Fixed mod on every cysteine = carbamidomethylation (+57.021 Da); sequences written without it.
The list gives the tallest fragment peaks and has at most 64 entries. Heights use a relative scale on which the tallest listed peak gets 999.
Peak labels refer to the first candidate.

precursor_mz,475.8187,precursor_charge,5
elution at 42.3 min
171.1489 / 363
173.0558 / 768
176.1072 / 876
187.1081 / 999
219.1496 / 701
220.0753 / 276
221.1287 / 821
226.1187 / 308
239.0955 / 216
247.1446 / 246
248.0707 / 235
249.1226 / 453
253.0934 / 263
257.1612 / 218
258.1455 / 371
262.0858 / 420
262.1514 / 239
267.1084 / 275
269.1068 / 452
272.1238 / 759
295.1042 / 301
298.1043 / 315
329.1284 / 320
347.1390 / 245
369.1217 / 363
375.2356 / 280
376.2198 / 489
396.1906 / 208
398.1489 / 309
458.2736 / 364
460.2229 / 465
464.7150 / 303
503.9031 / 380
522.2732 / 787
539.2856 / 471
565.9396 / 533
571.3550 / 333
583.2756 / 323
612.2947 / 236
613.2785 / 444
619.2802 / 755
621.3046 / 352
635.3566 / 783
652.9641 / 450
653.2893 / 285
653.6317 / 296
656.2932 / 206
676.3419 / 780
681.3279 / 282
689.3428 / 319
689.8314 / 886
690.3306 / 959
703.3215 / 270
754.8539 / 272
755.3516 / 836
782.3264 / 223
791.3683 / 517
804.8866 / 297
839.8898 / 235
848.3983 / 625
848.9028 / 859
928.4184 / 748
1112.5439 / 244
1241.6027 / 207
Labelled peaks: 187.1081 (int. SV); 690.3306 (y11(2+) M+1); 689.8314 (y11(2+)); 848.9028 (y14(2+) M+1); 755.3516 (y12(2+)); 221.1287 (int. FT-CO); 676.3419 (y5); 173.0558 (b2); 272.1238 (b3); 619.2802 (y15(3+)); 928.4184 (y7); 219.1496 (int. VF-CO); 848.3983 (y14(2+)); 565.9396 (y14(3+)); 791.3683 (y6); 376.2198 (y3); 539.2856 (y4); 460.2229 (y11(3+)); 249.1226 (int. FT); 269.1068 (int. MH); 652.9641 (y16(3+)); 262.0858 (int. TC); 503.9031 (y12(3+)); 258.1455 (y2-NH3); 621.3046 (y10(2+)); 329.1284 (int. CSV-H2O); 398.1489 (int. MHE); 226.1187 (y5(3+)); 464.7150 (y7(2+)); 804.8866 (y13(2+)); 681.3279 (y11-NH3(2+)); 220.0753 (int. CS-CO); 267.1084 (int. HE); 253.0934 (int. HN(deam)); 247.1446 (int. VF); 347.1390 (int. CSV); 1112.5439 (y9); 612.2947 (y10-H2O(2+)); 248.0707 (int. CS); 839.8898 (y14-NH3(2+)); 257.1612 (y2-H2O); 396.1906 (y6(2+)); 1241.6027 (y10)
Matches:
#1 GDVFTCSVMHEALHN(deam)HYTQK | secure
Monoisotopic mass: 2374.0471 Da
Explained intensity: 72%
Observed mass: 2374.057 Da
Stretches of unproven order: G1-D2, A12-L13, T18-K20

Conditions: In terms of species, the sample is from Homo sapiens. The sample: strain: THP-1; material: nuclear lysate; treatment: anti-QKI5 immunoprecipitation. Digestion of the proteins employed trypsin. Acquisition: HCD on Q Exactive.